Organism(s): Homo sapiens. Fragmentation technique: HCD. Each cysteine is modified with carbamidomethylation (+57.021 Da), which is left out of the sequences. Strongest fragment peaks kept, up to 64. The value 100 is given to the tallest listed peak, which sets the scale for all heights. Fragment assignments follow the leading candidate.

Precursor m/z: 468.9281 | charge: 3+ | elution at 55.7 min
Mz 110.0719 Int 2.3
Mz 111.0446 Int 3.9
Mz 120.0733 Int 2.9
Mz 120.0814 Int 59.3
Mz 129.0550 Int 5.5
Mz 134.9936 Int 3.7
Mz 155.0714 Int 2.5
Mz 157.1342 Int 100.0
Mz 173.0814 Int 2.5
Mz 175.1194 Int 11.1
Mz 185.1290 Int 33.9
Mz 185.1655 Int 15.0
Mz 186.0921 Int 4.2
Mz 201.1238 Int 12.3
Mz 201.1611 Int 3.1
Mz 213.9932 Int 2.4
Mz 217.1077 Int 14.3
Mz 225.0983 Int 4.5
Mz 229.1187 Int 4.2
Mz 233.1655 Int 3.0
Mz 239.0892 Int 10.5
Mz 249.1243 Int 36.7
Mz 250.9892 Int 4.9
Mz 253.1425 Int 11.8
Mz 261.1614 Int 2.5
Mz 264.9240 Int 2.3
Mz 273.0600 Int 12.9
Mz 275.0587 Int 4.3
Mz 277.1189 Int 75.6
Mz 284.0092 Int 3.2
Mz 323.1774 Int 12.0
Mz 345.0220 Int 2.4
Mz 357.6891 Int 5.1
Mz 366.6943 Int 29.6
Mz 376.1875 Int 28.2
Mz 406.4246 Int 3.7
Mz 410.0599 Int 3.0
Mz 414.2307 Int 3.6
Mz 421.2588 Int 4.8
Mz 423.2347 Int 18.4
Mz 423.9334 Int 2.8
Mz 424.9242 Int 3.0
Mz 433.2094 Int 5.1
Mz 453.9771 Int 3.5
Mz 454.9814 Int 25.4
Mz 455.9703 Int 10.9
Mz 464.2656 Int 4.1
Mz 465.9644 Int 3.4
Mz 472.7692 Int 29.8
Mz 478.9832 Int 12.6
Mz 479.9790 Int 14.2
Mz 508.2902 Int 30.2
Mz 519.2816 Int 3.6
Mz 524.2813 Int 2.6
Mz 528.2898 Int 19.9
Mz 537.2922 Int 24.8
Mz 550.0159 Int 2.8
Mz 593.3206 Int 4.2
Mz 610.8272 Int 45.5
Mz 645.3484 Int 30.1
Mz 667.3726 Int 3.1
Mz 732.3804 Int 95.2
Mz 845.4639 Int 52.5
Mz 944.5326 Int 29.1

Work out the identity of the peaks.
175.12: y1
421.26: y3
508.29: y4
645.35: y5
323.18: y5^2+
732.38: y6
366.69: y6^2+
845.46: y7
423.23: y7^2+
944.53: y8
472.77: y8^2+
537.29: y9^2+
610.83: y10^2+
667.37: y11^2+
185.13: b2
357.69: y6-H2O^2+
414.23: y7-H2O^2+
528.29: y9-H2O^2+
157.13: a2
201.12: internal-IS
225.10: internal-SH
229.12: internal-EV
233.17: internal-LF-CO
249.12: internal-FE-CO
261.16: internal-LF
277.12: internal-FE
376.19: internal-FEV
110.07: imm(H)
120.08: imm(F)

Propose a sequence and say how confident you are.
ALFEVISHSFVR
Confidence: high

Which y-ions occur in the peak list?
y1, y3, y4, y5, y6, y7, y8, y9, y10 and y11.

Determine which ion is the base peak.
At m/z 157.1342: a2, corresponding to the first 2 residues (AL), charge 1+, minus CO.

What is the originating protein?
Sorting nexin-27 (SNX27, Q96L92), residues 319 to 330.

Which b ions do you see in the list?
b2.